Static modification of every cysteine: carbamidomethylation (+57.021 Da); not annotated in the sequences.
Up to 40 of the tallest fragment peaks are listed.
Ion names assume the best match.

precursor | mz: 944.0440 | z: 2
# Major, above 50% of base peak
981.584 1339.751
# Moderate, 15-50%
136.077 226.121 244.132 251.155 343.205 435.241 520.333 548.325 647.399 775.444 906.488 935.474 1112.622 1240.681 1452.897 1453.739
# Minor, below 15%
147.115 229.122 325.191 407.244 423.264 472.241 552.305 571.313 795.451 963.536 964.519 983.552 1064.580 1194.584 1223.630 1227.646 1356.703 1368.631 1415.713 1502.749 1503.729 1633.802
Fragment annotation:
ion	m/z
y9	981.584
y10 +M	1112.622
y11 +Q	1240.681
y12 +V	1339.751
y14++ +HL	795.451
b4	435.241
b5 +L	548.325
b6 +V	647.399
b7 +Q	775.444
b8 +M	906.488
y11-NH3	1223.630
a4	407.244
int(VE)	229.122
int(LH)	251.155
Proposed sequence: SPLHLVQMPPVIVETAR
Probability correct: 90%
Also possible: nothing close
Mods: none
Formula: C85H143N23O23S
Precursor error: +15.2 ppm
Intensity explained: 56%
Bond coverage: 6 of 16
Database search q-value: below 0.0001
Protein: Phosphatidylinositol 4-kinase type 2-alpha (PI4K2A, Q9BTU6)
Measured neutral mass: 1886.073 Da

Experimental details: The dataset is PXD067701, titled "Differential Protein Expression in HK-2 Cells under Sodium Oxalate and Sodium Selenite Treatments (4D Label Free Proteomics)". The sample material stems from Homo sapiens. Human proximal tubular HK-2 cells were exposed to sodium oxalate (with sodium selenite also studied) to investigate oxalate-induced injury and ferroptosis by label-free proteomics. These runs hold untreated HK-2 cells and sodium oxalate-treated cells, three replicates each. The digesting enzyme was trypsin. Recorded with HCD fragmentation (instrument: Q Exactive).